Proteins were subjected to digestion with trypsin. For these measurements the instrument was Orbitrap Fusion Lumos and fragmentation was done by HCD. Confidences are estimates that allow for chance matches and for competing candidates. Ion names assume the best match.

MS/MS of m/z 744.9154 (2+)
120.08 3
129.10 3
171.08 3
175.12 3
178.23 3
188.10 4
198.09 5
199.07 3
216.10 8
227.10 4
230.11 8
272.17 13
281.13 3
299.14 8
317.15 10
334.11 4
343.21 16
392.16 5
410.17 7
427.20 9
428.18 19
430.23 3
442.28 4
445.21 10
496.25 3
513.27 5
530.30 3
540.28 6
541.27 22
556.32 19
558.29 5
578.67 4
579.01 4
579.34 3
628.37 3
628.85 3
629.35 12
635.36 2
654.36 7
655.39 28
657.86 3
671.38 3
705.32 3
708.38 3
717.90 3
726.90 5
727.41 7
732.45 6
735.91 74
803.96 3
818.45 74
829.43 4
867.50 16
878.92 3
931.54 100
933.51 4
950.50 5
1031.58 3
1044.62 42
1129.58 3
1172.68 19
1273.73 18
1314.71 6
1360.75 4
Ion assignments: 175.12 y1 | 188.10 a2 | 198.09 b2-H2O | 199.07 b2-NH3 | 216.10 b2 | 230.11 internal TQ | 272.17 y2 | 299.14 b3-H2O | 317.15 b3 | 343.21 y3 | 427.20 b4-H2O | 428.18 b4-NH3 | 430.23 internal STQI | 442.28 y4 | 445.21 b4 | 540.28 b5-H2O | 541.27 b5-NH3 | 556.32 y5 | 558.29 b5 | 628.37 y11-H2O++ | 628.85 y11-NH3++ | 654.36 b6-NH3 | 655.39 y6 | 671.38 b6 | 735.91 precursor-H2O++ | 818.45 y7 | 931.54 y8 | 933.51 b8 | 1044.62 y9 | 1129.58 b10-NH3 | 1172.68 y10 | 1273.73 y11 | 1314.71 b12 | 1360.75 y12
Candidate: QSTQILYVNVAPR (prob. 0.99)
Mods: none | Elemental formula: C66H109N19O20 | Mass error: +4.4 ppm | Share of listed intensity explained: 81% | Bond coverage: 12 of 12 | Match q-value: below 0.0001 | Observed mass: 1487.816 Da